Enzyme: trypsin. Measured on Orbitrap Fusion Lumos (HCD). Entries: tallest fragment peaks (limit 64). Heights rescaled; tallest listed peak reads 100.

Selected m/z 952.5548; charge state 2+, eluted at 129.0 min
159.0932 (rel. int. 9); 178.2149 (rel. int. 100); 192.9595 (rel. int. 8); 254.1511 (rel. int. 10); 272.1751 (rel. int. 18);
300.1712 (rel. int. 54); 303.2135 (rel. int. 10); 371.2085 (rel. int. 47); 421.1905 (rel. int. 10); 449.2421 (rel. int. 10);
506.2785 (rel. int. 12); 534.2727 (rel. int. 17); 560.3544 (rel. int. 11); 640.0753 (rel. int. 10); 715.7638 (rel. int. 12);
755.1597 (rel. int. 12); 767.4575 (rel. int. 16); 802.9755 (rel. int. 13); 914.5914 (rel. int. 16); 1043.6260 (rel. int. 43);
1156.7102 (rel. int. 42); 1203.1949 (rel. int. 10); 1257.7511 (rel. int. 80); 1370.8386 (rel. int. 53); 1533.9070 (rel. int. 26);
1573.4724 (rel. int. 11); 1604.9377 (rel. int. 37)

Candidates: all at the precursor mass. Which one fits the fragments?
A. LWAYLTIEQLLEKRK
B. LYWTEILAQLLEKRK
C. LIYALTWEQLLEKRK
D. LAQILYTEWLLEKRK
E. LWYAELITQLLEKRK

Candidate A, LWAYLTIEQLLEKRK. b and y ions matched in the spectrum: 14 for A, 3 for B, 4 for C, 2 for D and 8 for E.

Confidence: near certain
Assigned peaks: y_2 (303.2135) | y_4 (560.3544) | y_7 (914.5914) | y_8 (1043.6260) | y_9 (1156.7102) | y_10 (1257.7511) | y_11 (1370.8386) | y_12 (1533.9070) | y_12++ (767.4575) | y_13 (1604.9377) | y_13++ (802.9755) | b_2 (300.1712) | b_3 (371.2085) | b_4 (534.2727) | a_2 (272.1751) | a_4 (506.2785) | internal WAY (421.1905) | internal AYLT (449.2421) | imm W (159.0932)